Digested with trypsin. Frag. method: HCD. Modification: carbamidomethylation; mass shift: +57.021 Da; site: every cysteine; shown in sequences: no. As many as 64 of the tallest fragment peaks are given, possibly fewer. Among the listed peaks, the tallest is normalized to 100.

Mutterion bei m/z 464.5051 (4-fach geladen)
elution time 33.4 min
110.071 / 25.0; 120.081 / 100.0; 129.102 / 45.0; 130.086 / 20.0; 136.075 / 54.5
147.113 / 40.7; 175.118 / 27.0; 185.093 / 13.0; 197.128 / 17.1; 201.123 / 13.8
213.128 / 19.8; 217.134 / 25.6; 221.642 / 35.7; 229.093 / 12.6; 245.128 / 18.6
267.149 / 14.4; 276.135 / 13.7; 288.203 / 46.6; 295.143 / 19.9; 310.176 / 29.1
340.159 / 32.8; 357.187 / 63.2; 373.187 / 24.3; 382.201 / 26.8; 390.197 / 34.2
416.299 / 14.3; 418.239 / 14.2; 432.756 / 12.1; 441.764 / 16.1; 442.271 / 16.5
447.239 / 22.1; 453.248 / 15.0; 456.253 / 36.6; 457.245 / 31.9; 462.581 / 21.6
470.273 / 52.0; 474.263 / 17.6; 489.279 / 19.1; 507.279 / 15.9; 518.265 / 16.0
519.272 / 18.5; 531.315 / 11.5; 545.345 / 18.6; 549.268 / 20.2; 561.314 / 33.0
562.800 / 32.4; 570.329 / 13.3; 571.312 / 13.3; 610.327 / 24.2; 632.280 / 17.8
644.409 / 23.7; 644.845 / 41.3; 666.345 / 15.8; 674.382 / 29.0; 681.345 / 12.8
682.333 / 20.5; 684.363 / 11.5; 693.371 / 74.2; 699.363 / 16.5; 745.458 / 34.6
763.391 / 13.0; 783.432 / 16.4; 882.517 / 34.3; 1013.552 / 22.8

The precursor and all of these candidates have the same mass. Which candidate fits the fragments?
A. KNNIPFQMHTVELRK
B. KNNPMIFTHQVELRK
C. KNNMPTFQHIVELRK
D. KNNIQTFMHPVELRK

KNNIPFQMHTVELRK, choice A. Count the b and y ions that match: 16 for A, 6 for B, 6 for C and 9 for D.

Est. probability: 99%
Interpreted peaks:
- immonium H, 110.071
- immonium F, 120.081
- y1-H2O, 129.102
- y1-NH3, 130.086
- y1, 147.113
- TV internal, 201.123
- PF-CO internal, 217.134
- NN internal, 229.093
- PF internal, 245.128
- FQ internal, 276.135
- b3-NH3, 340.159
- b3, 357.187
- PFQ internal, 373.187
- y3, 416.299
- y7-H2O^2+, 432.756
- y7^2+, 441.764
- b4-NH3, 453.248
- y11^3+, 462.581
- b4, 470.273
- y8^2+, 507.279
- b13^3+, 518.265
- y4, 545.345
- y9-NH3^2+, 562.800
- y9^2+, 571.312
- y5, 644.409
- y10^2+, 644.845
- y11-H2O^2+, 684.363
- y11^2+, 693.371
- y6, 745.458
- y7, 882.517
- y8, 1013.552